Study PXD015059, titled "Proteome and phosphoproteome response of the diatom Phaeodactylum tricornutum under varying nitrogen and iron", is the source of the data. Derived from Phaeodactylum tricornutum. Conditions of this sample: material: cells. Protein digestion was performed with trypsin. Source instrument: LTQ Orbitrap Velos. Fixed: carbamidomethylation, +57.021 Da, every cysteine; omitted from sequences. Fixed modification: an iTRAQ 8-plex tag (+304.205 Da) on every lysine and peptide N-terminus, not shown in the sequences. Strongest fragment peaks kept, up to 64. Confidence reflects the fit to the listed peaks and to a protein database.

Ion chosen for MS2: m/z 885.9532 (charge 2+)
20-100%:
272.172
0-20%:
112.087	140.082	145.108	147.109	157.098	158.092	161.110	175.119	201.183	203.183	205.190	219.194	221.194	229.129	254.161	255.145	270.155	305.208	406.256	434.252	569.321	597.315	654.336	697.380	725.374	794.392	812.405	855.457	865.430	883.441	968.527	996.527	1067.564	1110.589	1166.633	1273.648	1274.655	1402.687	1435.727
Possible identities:
- EYGASAIAVM(ox)ADPR - very strong
Mods: oxidation on M10 | Molecular formula: C69[13C]7H123N20[15N]O25S | Calculated mass: 1769.8925 Da | Precursor error: -0.4 ppm | Intensity explained: 87% | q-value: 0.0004 | Source protein: indole-3-glycerol-phosphate synthase (PTTT1_LOCUS53522, A0A8J9X990) | Position in protein: 156-169 | Species: Phaeodactylum tricornutum | Observed mass: 1769.892 Da | Order taken from the database: M10-D12
Peak labels: 112.087 is imm(R-NH3) | 158.092 is y1-NH3 | 175.119 is y1 | 254.161 is y2-H2O | 255.145 is y2-NH3 | 272.172 is y2 | 406.256 is a1 | 434.252 is b1 | 569.321 is a2 | 597.315 is b2 | 654.336 is b3 | 697.380 is a4 | 725.374 is b4 | 794.392 is b5-H2O | 812.405 is b5 | 865.430 is b6-H2O | 883.441 is b6 | 968.527 is a7 | 996.527 is b7 | 1067.564 is b8 | 1110.589 is y12-CH4SO | 1166.633 is b9 | 1273.648 is y13-CH4SO | 1274.655 is y13-CH4SO isotope | 1435.727 is b12-CH4SO